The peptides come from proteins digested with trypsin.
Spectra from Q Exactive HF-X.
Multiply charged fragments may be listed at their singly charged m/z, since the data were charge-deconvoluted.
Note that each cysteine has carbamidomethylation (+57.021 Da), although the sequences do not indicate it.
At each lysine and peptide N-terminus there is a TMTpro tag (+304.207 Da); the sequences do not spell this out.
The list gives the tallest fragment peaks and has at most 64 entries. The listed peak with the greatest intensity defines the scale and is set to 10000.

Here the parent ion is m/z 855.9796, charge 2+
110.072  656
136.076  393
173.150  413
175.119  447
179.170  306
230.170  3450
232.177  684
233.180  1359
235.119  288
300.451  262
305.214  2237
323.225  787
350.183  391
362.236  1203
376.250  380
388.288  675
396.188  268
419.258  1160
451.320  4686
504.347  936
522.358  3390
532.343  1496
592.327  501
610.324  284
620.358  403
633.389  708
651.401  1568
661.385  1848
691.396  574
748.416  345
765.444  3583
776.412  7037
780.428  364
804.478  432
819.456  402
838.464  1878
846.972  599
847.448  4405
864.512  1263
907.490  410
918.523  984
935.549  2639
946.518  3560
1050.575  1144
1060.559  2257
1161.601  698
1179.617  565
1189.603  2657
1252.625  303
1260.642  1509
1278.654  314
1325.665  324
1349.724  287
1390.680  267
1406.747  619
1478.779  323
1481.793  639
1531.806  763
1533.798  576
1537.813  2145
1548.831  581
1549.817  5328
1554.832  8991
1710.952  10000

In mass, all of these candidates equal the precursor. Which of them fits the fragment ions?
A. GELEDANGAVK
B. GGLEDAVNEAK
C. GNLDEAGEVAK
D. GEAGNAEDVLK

B; GGLEDAVNEAK. Matched fragment ions of the b and y series: 4 for A, 19 for B, 6 for C and 4 for D.

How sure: firm
Identified fragments:
305.21	intact tag
362.24	b1
419.26	b2
451.32	y1
504.35	a3
522.36	y2
532.34	b3
633.39	y3-H2O
651.40	y3
661.39	b4
748.42	y4-NH3
765.44	y4
776.41	b5
819.46	a6
846.97	precursor-H2O^2
847.45	b6
864.51	y5
918.52	y6-NH3
935.55	y6
946.52	b7
1050.58	y7
1060.56	b8
1161.60	y8-H2O
1179.62	y8
1189.60	b9
1260.64	b10
1349.72	y10
1710.95	precursor